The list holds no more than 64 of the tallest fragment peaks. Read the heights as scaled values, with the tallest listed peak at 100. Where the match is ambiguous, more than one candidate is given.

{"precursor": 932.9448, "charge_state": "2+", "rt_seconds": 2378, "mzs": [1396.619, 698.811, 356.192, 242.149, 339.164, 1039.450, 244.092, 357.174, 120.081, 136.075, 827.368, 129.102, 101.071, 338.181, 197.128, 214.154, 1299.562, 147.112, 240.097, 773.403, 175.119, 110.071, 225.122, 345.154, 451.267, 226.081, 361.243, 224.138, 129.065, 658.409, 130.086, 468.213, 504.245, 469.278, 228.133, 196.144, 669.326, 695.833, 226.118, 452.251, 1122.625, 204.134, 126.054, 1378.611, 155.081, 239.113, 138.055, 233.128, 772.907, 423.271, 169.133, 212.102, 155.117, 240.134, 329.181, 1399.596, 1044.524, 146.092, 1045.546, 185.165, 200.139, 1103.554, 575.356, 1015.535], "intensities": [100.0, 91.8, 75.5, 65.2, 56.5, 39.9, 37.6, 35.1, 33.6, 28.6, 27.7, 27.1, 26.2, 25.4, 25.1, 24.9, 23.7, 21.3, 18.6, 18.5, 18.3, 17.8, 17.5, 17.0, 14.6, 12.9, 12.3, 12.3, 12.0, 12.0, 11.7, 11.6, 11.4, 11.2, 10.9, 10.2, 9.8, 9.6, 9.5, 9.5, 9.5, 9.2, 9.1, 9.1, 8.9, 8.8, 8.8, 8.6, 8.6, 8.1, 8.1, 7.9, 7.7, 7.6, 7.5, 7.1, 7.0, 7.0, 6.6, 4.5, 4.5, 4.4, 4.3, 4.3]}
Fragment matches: 175.119 [y1] | 338.181 [y2] | 827.368 [y6] | 1039.450 [y8] | 1299.562 [y10] | 1396.619 [y11] | 698.811 [y11²⁺] | 242.149 [b2] | 356.192 [b3] | 469.278 [b4] | 1378.611 [y11-H2O] | 224.138 [b2-H2O] | 225.122 [b2-NH3] | 339.164 [b3-NH3] | 451.267 [b4-H2O] | 452.251 [b4-NH3] | 101.071 [a1] | 214.154 [a2] | 200.139 [internal LN-CO] | 228.133 [internal LN] | 136.075 [imm(Y)]
First choice: QLNLPPYPDTEC[+57.0215]VYR - 0.99
Modified residues: carbamidomethylation on C12
Formula: C83H125N21O26S
Calculated monoisotopic mass: 1863.8825 Da
Mass error: -4.0 ppm
Intensity explained: 56%
Backbone bonds with an ion: 8 of 14
Protein match: NAD(P)H-hydrate epimerase (NAXE, Q8NCW5)
Stretches of unproven order: Q1-L2, P6-Y7, P8-D9, T10-V13

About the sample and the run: Species sampled: Homo sapiens. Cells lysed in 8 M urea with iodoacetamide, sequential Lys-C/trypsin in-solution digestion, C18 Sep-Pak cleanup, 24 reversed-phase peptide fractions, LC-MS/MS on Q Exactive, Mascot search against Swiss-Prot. Recorded for this sample: run type: fraction series; strain: HCCLM3; material: cells; health: hepatocellular carcinoma; method: Q Exactive, data-dependent LC-MS/MS. The fragments were produced by HCD.